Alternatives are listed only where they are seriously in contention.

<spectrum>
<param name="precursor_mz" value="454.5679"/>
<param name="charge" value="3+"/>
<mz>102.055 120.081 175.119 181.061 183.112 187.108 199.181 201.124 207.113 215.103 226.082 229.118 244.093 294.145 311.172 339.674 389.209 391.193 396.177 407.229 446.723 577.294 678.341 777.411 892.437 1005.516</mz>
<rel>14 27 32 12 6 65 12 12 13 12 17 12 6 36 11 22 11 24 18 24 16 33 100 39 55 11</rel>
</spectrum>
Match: ENIIDVTK(+58.01)TDR
Confidence: 75%
Competing matches: something unlisted (prob. 25%)
Observed mass: 1360.682 Da
Fragment assignments: 175.119 (y1), 391.193 (y3), 577.294 (y4), 678.341 (y5), 339.674 (y5 2+), 777.411 (y6), 389.209 (y6 2+), 892.437 (y7), 446.723 (y7 2+), 1005.516 (y8), 244.093 (b2), 226.082 (b2-H2O), 102.055 (a1), 183.112 (int. VT-H2O), 187.108 (int. DV-CO), 201.124 (int. VT), 215.103 (int. DV), 229.118 (int. ID)

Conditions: Derived from Rattus norvegicus. The sample: method: nanoLC-MS/MS, data-dependent acquisition, label-free. Cleaved with trypsin.